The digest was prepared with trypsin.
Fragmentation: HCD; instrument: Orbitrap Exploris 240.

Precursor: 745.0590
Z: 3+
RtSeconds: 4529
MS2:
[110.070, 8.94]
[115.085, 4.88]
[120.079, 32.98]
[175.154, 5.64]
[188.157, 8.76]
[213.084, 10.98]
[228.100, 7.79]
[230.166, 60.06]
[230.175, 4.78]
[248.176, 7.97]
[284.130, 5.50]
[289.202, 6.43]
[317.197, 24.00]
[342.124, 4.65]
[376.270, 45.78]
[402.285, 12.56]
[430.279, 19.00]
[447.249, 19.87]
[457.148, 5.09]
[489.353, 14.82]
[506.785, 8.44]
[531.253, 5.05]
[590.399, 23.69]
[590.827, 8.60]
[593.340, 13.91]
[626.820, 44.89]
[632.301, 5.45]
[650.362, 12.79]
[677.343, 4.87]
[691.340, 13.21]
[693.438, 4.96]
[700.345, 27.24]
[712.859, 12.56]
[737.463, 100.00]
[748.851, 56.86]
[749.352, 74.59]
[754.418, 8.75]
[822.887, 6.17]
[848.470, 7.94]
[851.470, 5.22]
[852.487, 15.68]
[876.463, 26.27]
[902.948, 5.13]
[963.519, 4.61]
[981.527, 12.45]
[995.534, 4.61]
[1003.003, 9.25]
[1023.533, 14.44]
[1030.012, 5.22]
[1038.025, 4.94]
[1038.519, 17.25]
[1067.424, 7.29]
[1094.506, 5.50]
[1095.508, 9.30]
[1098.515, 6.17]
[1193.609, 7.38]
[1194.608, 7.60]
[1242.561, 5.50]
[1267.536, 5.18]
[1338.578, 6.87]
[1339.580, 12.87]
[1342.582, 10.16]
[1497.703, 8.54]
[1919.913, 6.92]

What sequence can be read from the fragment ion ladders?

For precursor m/z 745.0590 and charge 3+: neutral mass 2232.155 Da.

The y series is read from the C-terminus and starts from water plus a proton (19.018):
y1 376.270: +357.252 = K(+229.16)
y2 489.353: +113.083 = L/I
y3 590.399: +101.046 = T
y4 737.463: +147.064 = F
y5 852.487: +115.024 = maybe D
y6 981.527: +129.040 = E
y8 1193.609: +212.082 = a gap (could be D + P, in either order)
Last y -> MH+ (whole peptide): 1039.55 = a gap of unknown composition

Reading the b ions from the N-terminus, with a proton (1.007) as the start:
b1 317.197: +316.190 = S with the terminal +229.16
b2 430.279: +113.082 = L/I
b3 593.340: +163.061 = Y
b4 650.362: +57.022 = G

Across the two ladders, b 650.362 to the complement of y 1193.609: 390.20 = a gap of unknown composition

Reading, N- to C-terminus: [+229.1629]-SLYG(390.20 Da)(212.082 Da)E(115.024 Da)FTLK[+229.1629] (unresolved stretches are given as masses). Any L could be I.

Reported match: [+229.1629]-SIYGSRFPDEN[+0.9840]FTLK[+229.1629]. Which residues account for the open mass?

The gap of 390.20 is SRF, calculated 390.202.
The gap of 212.082 is PD, calculated 212.080.
The gap of 115.024 is N[+0.9840], calculated 115.027.
Calculated mass 2232.183 Da; observed 2232.155 Da.

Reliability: 99%
Fragment ions:
120.079 → Imm-F
213.084 → int(PD)
230.166 → whole tag
289.202 → a1
317.197 → b1
342.124 → int(PDE)
376.270 → y1
402.285 → a2
430.279 → b2
447.249 → b6 2+
457.148 → int(PDEN[+0.9840])
489.353 → y2
590.399 → y3
593.340 → b3
626.820 → b9 2+
650.362 → b4
691.340 → b10 2+
737.463 → y4
748.851 → b11 2+
749.352 → b11 2+ isotope
852.487 → y5
876.463 → b6-NH3
963.519 → y6-H2O
981.527 → y6
1023.533 → b7-NH3
1193.609 → y8
1194.608 → y8 isotope